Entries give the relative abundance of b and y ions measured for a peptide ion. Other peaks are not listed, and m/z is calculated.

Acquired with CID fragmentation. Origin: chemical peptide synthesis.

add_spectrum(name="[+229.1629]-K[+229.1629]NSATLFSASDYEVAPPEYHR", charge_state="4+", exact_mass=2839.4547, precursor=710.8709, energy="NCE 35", peaks={294.218: (2, "b1++"), 312.178: (1, "y2+"), 351.239: (5, "b2++"), 399.698: (22, "y6++"), 430.274: (5, "b4++"), 435.217: (7, "y7++"), 475.241: (4, "y3+"), 480.798: (3, "b5++"), 484.751: (2, "y8++"), 488.225: (1, "y12+++"), 537.340: (7, "b6++"), 540.914: (1, "y14+++"), 549.272: (2, "y9++"), 587.428: (3, "b1+"), 589.937: (1, "y15+++"), 604.284: (4, "y4+"), 610.874: (14, "b7++"), 630.804: (6, "y10++"), 654.390: (8, "b8++"), 661.315: (4, "y17+++"), 684.994: (8, "y18+++"), 688.318: (1, "y11++"), 689.908: (19, "b9++"), 701.337: (8, "y5+"), 731.833: (1, "y12++"), 733.424: (10, "b10++"), 752.019: (1, "y20+++"), 788.503: (1, "b3+"), 790.938: (56, "b11++"), 798.389: (96, "y6+"), 859.540: (2, "b4+"), 869.426: (26, "y7+"), 872.470: (16, "b12++"), 884.402: (1, "y15++"), 889.455: (5, "b20+++"), 936.991: (100, "b13++"), 968.495: (9, "y8+"), 986.525: (24, "b14++"), 1022.044: (50, "b15++"), 1097.537: (2, "y9+"), 1265.149: (2, "b19++")})

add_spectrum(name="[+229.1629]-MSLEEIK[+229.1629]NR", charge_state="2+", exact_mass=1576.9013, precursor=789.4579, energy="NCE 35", peaks={289.162: (1, "y2+"), 361.211: (10, "b1+"), 444.777: (2, "y5++"), 448.243: (10, "b2+"), 561.327: (7, "b3+"), 609.356: (3, "y8++"), 645.381: (6, "b7++"), 646.420: (7, "y3+"), 690.369: (23, "b4+"), 702.402: (15, "b8++"), 759.504: (100, "y4+"), 819.412: (21, "b5+"), 888.546: (17, "y5+"), 932.496: (6, "b6+"), 1017.589: (11, "y6+"), 1130.673: (7, "y7+"), 1217.705: (18, "y8+"), 1289.754: (3, "b7+"), 1403.797: (14, "b8+")})

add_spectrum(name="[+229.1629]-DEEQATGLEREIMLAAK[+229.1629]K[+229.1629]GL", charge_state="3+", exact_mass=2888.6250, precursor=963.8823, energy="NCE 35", peaks={345.197: (48, "b1+"), 474.240: (35, "b2+"), 487.842: (10, "y5++"), 523.360: (6, "y6++"), 546.381: (23, "y3+"), 579.902: (16, "y7++"), 603.282: (42, "b3+"), 645.423: (13, "y8++"), 679.841: (16, "b10++"), 701.965: (42, "y9++"), 731.341: (52, "b4+"), 744.362: (42, "b11++"), 766.486: (19, "y10++"), 800.904: (35, "b12++"), 802.378: (42, "b5+"), 844.536: (87, "y11++"), 866.425: (65, "b13++"), 903.639: (65, "y4+"), 909.058: (29, "y12++"), 922.967: (42, "b14++"), 974.676: (35, "y5+"), 994.004: (39, "b16++"), 1044.634: (58, "y15++"), 1045.713: (71, "y6+"), 1073.531: (32, "b8+"), 1080.153: (45, "y16++"), 1144.182: (52, "y17++"), 1158.797: (48, "y7+"), 1172.633: (48, "b17++"), 1202.574: (52, "b9+"), 1208.703: (71, "y18++"), 1273.225: (77, "y19++"), 1289.838: (45, "y8+"), 1351.262: (13, "b18++"), 1358.675: (100, "b10+"), 1379.772: (3, "b19++"), 1402.922: (19, "y9+"), 1487.718: (6, "b11+"), 1531.965: (19, "y10+"), 1600.802: (3, "b12+"), 1844.926: (3, "b14+"), 1915.963: (3, "b15+"), 1987.214: (6, "y14+")})

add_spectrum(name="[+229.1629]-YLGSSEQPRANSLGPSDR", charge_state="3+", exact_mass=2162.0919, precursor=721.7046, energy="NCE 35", peaks={393.234: (14, "b1+"), 474.231: (5, "y4+"), 506.318: (10, "b2+"), 531.252: (12, "y5+"), 536.778: (1, "y10++"), 563.339: (6, "b3+"), 585.305: (12, "y11++"), 624.333: (10, "b9++"), 644.336: (5, "y6+"), 649.334: (55, "y12++"), 650.371: (11, "b4+"), 659.851: (2, "b10++"), 713.855: (2, "y13++"), 731.368: (5, "y7+"), 737.403: (6, "b5+"), 757.371: (4, "y14++"), 760.389: (7, "b12++"), 800.887: (4, "y15++"), 816.931: (21, "b13++"), 829.398: (15, "y16++"), 845.411: (35, "y8+"), 866.446: (35, "b6+"), 885.940: (34, "y17++"), 893.968: (1, "b15++"), 916.448: (9, "y9+"), 937.484: (8, "b16++"), 994.504: (100, "b7+")})

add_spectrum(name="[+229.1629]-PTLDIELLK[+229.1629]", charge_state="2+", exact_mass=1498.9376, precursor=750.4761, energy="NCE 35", peaks={376.276: (52, "y1+"), 428.271: (13, "b2+"), 480.302: (2, "y6++"), 489.360: (27, "y2+"), 536.844: (1, "y7++"), 541.355: (16, "b3+"), 587.368: (46, "y8++"), 602.444: (33, "y3+"), 656.382: (100, "b4+"), 731.486: (29, "y4+"), 769.466: (16, "b5+"), 844.570: (65, "y5+"), 898.508: (35, "b6+"), 959.597: (30, "y6+"), 1011.592: (26, "b7+"), 1072.682: (12, "y7+"), 1124.676: (25, "b8+"), 1173.729: (8, "y8+")})

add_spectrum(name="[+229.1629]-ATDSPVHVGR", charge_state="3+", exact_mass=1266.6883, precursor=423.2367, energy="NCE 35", peaks={175.119: (4, "y1+"), 232.140: (6, "y2+"), 234.638: (19, "y4++"), 284.172: (6, "y5++"), 331.209: (18, "y3+"), 332.698: (12, "y6++"), 376.214: (100, "y7++"), 402.255: (4, "b2+"), 468.268: (34, "y4+"), 469.251: (20, "b7++"), 517.282: (55, "b3+"), 518.785: (12, "b8++"), 547.296: (3, "b9++"), 567.336: (7, "y5+"), 604.314: (18, "b4+"), 664.389: (2, "y6+"), 800.435: (10, "b6+")})

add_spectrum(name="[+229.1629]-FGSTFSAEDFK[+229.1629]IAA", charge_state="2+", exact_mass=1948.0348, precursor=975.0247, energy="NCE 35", peaks={377.239: (5, "b1+"), 434.260: (3, "b2+"), 521.292: (6, "b3+"), 590.824: (2, "y9++"), 622.340: (8, "b4+"), 631.434: (6, "y4+"), 714.882: (1, "y11++"), 769.408: (11, "b5+"), 778.502: (50, "y5+"), 838.440: (100, "b11++"), 856.440: (11, "b6+"), 893.529: (12, "y6+"), 894.982: (76, "b12++"), 927.477: (6, "b7+"), 930.501: (56, "b13++"), 1022.572: (7, "y7+"), 1056.520: (14, "b8+"), 1093.609: (9, "y8+"), 1171.547: (72, "b9+"), 1180.641: (16, "y9+"), 1318.615: (7, "b10+"), 1327.710: (11, "y10+"), 1428.757: (6, "y11+"), 1515.789: (4, "y12+"), 1572.811: (11, "y13+")})

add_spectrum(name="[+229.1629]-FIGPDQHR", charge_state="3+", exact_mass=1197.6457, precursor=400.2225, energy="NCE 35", peaks={156.593: (4, "y2++"), 175.119: (23, "y1+"), 220.622: (17, "y3++"), 278.135: (3, "y4++"), 312.178: (25, "y2+"), 326.662: (62, "y5++"), 355.172: (29, "y6++"), 377.239: (26, "b1+"), 411.714: (1, "y7++"), 440.236: (31, "y3+"), 490.323: (43, "b2+"), 512.774: (7, "b7++"), 547.344: (100, "b3+"), 555.263: (32, "y4+"), 652.316: (16, "y5+"), 709.338: (5, "y6+"), 759.424: (30, "b5+"), 887.482: (5, "b6+")})

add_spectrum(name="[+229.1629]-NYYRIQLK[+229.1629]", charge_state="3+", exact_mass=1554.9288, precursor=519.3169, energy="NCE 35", peaks={245.184: (1, "y2++"), 344.213: (18, "b1+"), 365.755: (1, "y4++"), 376.276: (99, "y1+"), 413.724: (77, "b4++"), 443.805: (11, "y5++"), 470.266: (6, "b5++"), 489.360: (100, "y2+"), 507.276: (63, "b2+"), 525.337: (12, "y6++"), 534.295: (29, "b6++"), 590.837: (25, "b7++"), 606.869: (48, "y7++"), 617.418: (55, "y3+"), 670.340: (31, "b3+"), 730.502: (48, "y4+"), 826.441: (3, "b4+"), 939.525: (2, "b5+"), 1180.668: (2, "b7+")})

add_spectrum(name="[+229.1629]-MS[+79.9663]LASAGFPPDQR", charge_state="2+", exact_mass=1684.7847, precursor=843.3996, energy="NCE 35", peaks={303.178: (85, "y2+"), 361.211: (8, "b1+"), 418.204: (4, "y3+"), 444.222: (2, "y8++"), 487.738: (2, "y9++"), 515.257: (9, "y4+"), 523.257: (3, "y10++"), 528.209: (6, "b2+"), 579.799: (2, "y11++"), 612.310: (100, "y5+"), 641.293: (8, "b3+"), 712.330: (28, "b4+"), 759.378: (14, "y6+"), 799.362: (19, "b5+"), 816.400: (45, "y7+"), 870.399: (5, "b6+"), 887.437: (18, "y8+"), 927.421: (10, "b7+"), 974.469: (26, "y9+"), 1045.506: (26, "y10+"), 1074.489: (72, "b8+"), 1158.590: (27, "y11+"), 1171.542: (2, "b9+"), 1268.595: (3, "b10+"), 1325.589: (2, "y12+"), 1383.622: (49, "b11+"), 1511.680: (5, "b12+")})